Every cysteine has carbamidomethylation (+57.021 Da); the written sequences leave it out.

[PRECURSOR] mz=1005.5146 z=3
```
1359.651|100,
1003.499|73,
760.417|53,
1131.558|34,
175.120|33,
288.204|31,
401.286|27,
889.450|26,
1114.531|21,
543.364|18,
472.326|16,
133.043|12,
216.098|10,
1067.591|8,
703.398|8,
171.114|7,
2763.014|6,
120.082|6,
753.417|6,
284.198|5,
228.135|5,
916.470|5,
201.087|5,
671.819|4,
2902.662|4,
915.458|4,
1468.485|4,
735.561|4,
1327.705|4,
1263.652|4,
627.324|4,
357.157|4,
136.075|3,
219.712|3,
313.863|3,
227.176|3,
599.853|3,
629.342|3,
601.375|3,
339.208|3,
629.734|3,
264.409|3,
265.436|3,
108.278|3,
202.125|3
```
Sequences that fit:
* GLLNTSALTTLILDDNPMQNEGCAAILR [high, 90%]
Molecular formula: C127H216N36O44S2
Calculated monoisotopic mass: 3013.5213 Da
Mass error: +0.2 ppm
Explained intensity: 83%
Bond coverage: 13 of 27
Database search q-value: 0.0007
From protein: Leucine-rich repeat protein (LRRP) (Tb11.46.0011, Q386W3)
Protein positions: 337-364
Neutral mass: 3013.522 Da
Assignments:
1359.651 → y12
1003.499 → y9
760.417 → y7
1131.558 → y10
175.120 → y1
288.204 → y2
401.286 → y3
889.450 → y8
1114.531 → y10-NH3
543.364 → y5
472.326 → y4
133.043 → imm C(cam)
216.098 → internal NT
703.398 → y6
171.114 → b2
753.417 → b8-NH3
284.198 → b3
228.135 → internal LN
671.819 → y12-NH3++
227.176 → internal LL

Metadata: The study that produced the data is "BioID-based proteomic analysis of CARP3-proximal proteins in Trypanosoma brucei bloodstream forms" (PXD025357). Sampled organism(s): Trypanosoma brucei. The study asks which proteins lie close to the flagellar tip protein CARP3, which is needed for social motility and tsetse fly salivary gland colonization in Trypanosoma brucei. The sample: material: cells; time: bloodstream form. The protease here was trypsin. Instrument for these spectra: Q Exactive. Fragment peaks have been charge-reduced to 1+ wherever their charge could be determined.